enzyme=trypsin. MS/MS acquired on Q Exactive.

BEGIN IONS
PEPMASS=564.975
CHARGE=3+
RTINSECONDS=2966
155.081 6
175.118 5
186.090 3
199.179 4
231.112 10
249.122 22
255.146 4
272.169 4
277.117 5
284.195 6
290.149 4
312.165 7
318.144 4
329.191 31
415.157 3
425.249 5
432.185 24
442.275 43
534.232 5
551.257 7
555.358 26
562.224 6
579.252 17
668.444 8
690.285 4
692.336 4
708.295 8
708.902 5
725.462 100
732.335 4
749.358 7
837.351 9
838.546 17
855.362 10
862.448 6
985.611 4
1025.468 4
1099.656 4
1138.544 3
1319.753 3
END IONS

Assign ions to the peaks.
155.081 [internal-PG], 175.118 [y1], 249.122 [a2], 255.146 [y2-NH3], 272.169 [y2], 277.117 [b2], 284.195 [internal-IGL], 312.165 [y3-NH3], 318.144 [internal-PGY], 329.191 [y3], 425.249 [y4-NH3], 432.185 [internal-PGYN], 442.275 [y4], 555.358 [y5], 579.252 [internal-PGYNF], 668.444 [y6], 690.285 [b6-H2O], 692.336 [internal-PGYNFI], 708.295 [b6], 708.902 [y13²⁺], 725.462 [y7], 837.351 [b7-H2O], 838.546 [y8], 855.362 [b7], 985.611 [y9], 1025.468 [b9], 1099.656 [y10], 1138.544 [b10]

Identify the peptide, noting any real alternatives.
1. EFPGYNFIGLIIGPR - firm